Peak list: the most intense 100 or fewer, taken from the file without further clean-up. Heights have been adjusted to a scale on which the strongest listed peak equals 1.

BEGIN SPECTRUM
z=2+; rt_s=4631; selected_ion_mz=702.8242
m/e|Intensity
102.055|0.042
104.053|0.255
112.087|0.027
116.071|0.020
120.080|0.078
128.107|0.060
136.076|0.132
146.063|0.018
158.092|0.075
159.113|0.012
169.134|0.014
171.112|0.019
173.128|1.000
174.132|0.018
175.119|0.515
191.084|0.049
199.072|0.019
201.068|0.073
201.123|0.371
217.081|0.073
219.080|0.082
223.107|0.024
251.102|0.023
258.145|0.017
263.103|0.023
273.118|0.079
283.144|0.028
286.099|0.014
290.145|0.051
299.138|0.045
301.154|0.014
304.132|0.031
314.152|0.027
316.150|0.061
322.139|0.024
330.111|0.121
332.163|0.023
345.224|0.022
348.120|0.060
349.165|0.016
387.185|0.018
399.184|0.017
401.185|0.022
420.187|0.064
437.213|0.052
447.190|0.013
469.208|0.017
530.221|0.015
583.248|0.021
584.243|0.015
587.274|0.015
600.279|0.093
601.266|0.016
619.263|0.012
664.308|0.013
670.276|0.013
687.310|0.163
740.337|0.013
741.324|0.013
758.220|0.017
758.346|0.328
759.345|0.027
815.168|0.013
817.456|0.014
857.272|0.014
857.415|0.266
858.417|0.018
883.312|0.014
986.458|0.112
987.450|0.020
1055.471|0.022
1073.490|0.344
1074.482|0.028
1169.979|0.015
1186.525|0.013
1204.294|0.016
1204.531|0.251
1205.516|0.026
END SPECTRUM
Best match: SLMSEIGSYFDR - firm
Modifications: none; Monoisotopic mass: 1403.6391 Da; Precursor error: -3.7 ppm; Matched intensity: 82%; Bond coverage: 9 of 11; Cleavage: one end was not made by the enzyme
Peak assignments: y1+ +R at 175.119 | y2+ +D at 290.145 | y3+ +F at 437.213 | y4+ +Y at 600.279 | y5+ +S at 687.310 | y7+ +IG at 857.415 | y8+ +E at 986.458 | y9+ +S at 1073.490 | y10+ +M at 1204.531 | b2+ +SL at 201.123 | b3+ +M at 332.163 | y1-NH3+ at 158.092 | y2-NH3+ at 273.118 | y3-NH3+ at 420.187 | y4-NH3+ at 583.248 | y5-NH3+ at 670.276 | y9-H2O+ at 1055.471 | y10-H2O+ at 1186.525 | b3-H2O+ at 314.152 | b4-H2O+ at 401.185 | a2+ at 173.128 | internal IG at 171.112 | internal MS-CO at 191.084 | internal SE-H2O at 199.072 | internal MS-H2O at 201.068 | internal SE at 217.081 | internal MS at 219.080 | internal SY-CO at 223.107 | internal SY at 251.102 | internal IGS at 258.145 | internal FD at 263.103 | internal MSE-H2O at 330.111 | internal MSE at 348.120 | internal SEIG at 387.185 | immonium E at 102.055 | immonium M at 104.053 | immonium R-NH3 at 112.087 | immonium F at 120.080 | immonium Y at 136.076 | a2+ 13C at 174.132 | y7+ 13C at 858.417

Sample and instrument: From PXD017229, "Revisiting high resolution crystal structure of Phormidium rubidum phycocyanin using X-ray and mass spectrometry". The sample analysed here came from Phormidium rubidum A09DM. Purified phycocyanin from the cyanobacterium Phormidium rubidum was analysed by bottom-up proteomics to determine its protein sequence and support a high-resolution X-ray crystal structure. A single run of the digested purified protein is deposited. Recorded for this sample: strain: A09DM; material: purified phycocyanin; extract: Trypsin/Lys-C digest. The proteins were cleaved with trypsin. Instrument for these spectra: Q Exactive.